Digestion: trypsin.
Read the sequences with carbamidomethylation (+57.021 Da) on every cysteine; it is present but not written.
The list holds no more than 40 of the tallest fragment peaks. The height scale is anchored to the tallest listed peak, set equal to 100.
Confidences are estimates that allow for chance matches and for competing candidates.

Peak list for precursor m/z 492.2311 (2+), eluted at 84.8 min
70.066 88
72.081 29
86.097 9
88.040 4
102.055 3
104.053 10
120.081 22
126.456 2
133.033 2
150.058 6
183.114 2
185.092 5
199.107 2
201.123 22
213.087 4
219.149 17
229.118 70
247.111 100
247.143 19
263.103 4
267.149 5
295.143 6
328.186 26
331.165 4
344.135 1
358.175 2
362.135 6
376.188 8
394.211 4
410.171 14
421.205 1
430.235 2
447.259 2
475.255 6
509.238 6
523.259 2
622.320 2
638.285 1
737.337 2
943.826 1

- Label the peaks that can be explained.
  150.058 is y1 +M, 247.111 is y2 +P, 362.135 is y3 +D, 229.118 is b2 +VE, 328.186 is b3 +V, 475.255 is b4 +F, 622.320 is b5 +F, 201.123 is a2, 447.259 is a4, 185.092 is int. DP-CO, 213.087 is int. DP, 219.149 is int. VF-CO, 247.143 is int. VF, 263.103 is int. FD, 267.149 is int. FF-CO, 295.143 is int. FF, 358.175 is int. EVF-H2O, 376.188 is int. EVF, 394.211 is int. VFF, 410.171 is int. FFD, 509.238 is int. VFFD, 70.066 is imm(P), 72.081 is imm(V), 88.040 is imm(D), 102.055 is imm(E), 104.053 is imm(M), 120.081 is imm(F)

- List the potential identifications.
  VEVFFDPM (near certain, 99%)

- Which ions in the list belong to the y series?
  y1, y2 and y3.

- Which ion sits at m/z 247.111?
  The ion y2 accounts for m/z 247.111: the last 2 residues (PM), charge 1+.

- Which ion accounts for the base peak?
  At m/z 247.111: y2, corresponding to the last 2 residues (PM), charge 1+.

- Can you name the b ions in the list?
  b2, b3, b4 and b5.